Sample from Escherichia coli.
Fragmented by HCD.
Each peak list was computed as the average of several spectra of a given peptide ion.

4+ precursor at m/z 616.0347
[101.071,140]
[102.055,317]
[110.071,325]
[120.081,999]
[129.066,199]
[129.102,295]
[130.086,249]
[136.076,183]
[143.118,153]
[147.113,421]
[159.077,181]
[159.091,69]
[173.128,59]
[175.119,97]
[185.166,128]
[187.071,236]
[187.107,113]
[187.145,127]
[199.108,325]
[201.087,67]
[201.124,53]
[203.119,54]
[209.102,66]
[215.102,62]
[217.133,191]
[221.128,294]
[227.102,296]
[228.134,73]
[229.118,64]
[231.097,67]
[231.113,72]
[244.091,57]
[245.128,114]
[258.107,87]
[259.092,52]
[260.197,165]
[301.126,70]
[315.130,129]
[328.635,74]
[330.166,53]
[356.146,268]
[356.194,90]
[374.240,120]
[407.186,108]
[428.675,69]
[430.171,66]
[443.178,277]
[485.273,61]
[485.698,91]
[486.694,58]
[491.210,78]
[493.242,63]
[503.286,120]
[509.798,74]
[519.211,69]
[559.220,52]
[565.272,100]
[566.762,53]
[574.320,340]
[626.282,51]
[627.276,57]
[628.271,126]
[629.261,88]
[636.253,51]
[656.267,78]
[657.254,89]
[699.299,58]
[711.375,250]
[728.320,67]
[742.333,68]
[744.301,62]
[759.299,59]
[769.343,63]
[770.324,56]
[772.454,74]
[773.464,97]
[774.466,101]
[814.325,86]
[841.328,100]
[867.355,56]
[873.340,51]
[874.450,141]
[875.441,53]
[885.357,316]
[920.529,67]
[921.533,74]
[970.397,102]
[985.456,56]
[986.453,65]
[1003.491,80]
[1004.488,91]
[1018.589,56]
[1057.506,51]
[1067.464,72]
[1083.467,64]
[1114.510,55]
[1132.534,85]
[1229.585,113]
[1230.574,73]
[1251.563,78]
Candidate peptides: {"AGEEFTIDVTFPEEYHAENLK plus a sodium ion in place of a proton (+21.982 Da), site not determined": "near certain"}
Source protein: Trigger factor (tig, P0A850); Species: Escherichia coli
Peak assignments: 147.113 is y1 | 260.197 is y2 | 374.240 is y3 | 503.286 is y4 | 574.320 is y5 | 711.375 is y6 | 356.194 is y6(2+) | 874.450 is y7 | 1003.491 is y8 | 1132.534 is y9 | 566.762 is y9(2+) | 1229.585 is y10 | 493.242 is y12(3+) | 129.066 is b2 | 258.107 is b3 | 657.254 is b6 | 770.324 is b7 | 885.357 is b8 | 129.102 is y1-H2O | 130.086 is y1-NH3 | 485.273 is y4-H2O | 985.456 is y8-H2O | 986.453 is y8-NH3 | 1114.510 is y9-H2O | 867.355 is b8-H2O | 1067.464 is b10-H2O | 101.071 is a2 | 629.261 is a6 | 742.333 is a7 | 159.077 is int GE-CO | 173.128 is int VT-CO | 187.071 is int GE | 187.107 is int DV-CO | 199.108 is int PE-CO | 201.087 is int AE | 201.124 is int VT | 209.102 is int HA | 215.102 is int DV | 217.133 is int FP-CO | 227.102 is int PE | 228.134 is int NL | 229.118 is int ID | 231.097 is int EE-CO | 244.091 is int EN | 245.128 is int FP | 259.092 is int EE | 301.126 is int YH | 315.130 is int AEN | 330.166 is int TID | 356.146 is int PEE | 430.171 is int EYH | 519.211 is int PEEY | 559.220 is int EEYH | 656.267 is int PEEYH | 102.055 is immonium E | 110.071 is immonium H | 120.081 is immonium F | 136.076 is immonium Y | 875.441 is y7 isotope | 1004.488 is y8 isotope | 1230.574 is y10 isotope